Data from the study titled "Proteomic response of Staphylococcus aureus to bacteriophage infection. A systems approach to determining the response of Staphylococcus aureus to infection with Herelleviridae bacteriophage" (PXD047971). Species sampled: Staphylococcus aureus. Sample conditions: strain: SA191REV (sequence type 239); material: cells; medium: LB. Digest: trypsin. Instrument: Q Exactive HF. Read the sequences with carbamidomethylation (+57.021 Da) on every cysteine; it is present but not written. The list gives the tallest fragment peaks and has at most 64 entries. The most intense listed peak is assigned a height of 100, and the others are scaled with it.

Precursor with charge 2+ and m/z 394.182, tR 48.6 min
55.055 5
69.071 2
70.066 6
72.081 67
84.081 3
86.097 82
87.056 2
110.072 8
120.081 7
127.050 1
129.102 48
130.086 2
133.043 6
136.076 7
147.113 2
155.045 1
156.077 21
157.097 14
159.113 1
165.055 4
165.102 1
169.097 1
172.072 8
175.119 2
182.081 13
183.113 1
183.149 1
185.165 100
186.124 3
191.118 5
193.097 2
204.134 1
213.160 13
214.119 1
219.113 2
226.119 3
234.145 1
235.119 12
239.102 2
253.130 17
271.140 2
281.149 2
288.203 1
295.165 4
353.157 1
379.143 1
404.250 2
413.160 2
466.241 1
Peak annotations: none made
Ranked matches: unassigned
Measured neutral mass: 786.349 Da